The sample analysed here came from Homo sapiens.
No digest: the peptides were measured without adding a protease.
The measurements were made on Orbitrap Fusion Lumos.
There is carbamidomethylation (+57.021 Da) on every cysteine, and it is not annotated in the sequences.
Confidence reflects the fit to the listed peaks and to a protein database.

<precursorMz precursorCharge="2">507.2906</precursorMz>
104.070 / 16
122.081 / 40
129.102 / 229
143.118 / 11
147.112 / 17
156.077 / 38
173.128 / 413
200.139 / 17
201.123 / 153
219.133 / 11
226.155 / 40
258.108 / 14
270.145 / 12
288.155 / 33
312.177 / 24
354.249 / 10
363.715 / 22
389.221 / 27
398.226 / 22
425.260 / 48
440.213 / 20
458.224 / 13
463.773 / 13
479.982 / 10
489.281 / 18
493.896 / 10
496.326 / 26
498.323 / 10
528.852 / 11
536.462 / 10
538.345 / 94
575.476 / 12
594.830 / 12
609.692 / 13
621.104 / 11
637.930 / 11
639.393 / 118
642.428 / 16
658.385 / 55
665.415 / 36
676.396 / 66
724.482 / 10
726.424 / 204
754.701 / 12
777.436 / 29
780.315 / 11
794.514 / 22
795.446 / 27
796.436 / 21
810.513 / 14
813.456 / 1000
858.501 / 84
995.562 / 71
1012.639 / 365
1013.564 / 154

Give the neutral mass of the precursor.
1012.567 Da, calculated as (m/z − 1.00728) × 2.

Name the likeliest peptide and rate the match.
1) SLSSTLLRH [0.99]

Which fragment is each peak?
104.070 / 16 [unassigned]
122.081 / 40 [unassigned]
129.102 / 229 [unassigned]
143.118 / 11 [unassigned]
147.112 / 17 [unassigned]
156.077 / 38 [y1]
173.128 / 413 [a2]
200.139 / 17 [unassigned]
201.123 / 153 [b2]
219.133 / 11 [unassigned]
226.155 / 40 [unassigned]
258.108 / 14 [unassigned]
270.145 / 12 [b3-H2O]
288.155 / 33 [b3]
312.177 / 24 [y2]
354.249 / 10 [unassigned]
363.715 / 22 [y6^2]
389.221 / 27 [unassigned]
398.226 / 22 [y7-H2O^2]
425.260 / 48 [y3]
440.213 / 20 [unassigned]
458.224 / 13 [b5-H2O]
463.773 / 13 [y8^2]
479.982 / 10 [unassigned]
489.281 / 18 [unassigned]
493.896 / 10 [unassigned]
496.326 / 26 [unassigned]
498.323 / 10 [unassigned]
528.852 / 11 [unassigned]
536.462 / 10 [unassigned]
538.345 / 94 [y4]
575.476 / 12 [unassigned]
594.830 / 12 [unassigned]
609.692 / 13 [unassigned]
621.104 / 11 [unassigned]
637.930 / 11 [unassigned]
639.393 / 118 [y5]
642.428 / 16 [unassigned]
658.385 / 55 [unassigned]
665.415 / 36 [unassigned]
676.396 / 66 [unassigned]
724.482 / 10 [unassigned]
726.424 / 204 [y6]
754.701 / 12 [unassigned]
777.436 / 29 [unassigned]
780.315 / 11 [unassigned]
794.514 / 22 [unassigned]
795.446 / 27 [y7-H2O]
796.436 / 21 [y7-NH3]
810.513 / 14 [unassigned]
813.456 / 1000 [y7]
858.501 / 84 [b8]
995.562 / 71 [unassigned]
1012.639 / 365 [unassigned]
1013.564 / 154 [unassigned]

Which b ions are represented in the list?
b2, b3 and b8.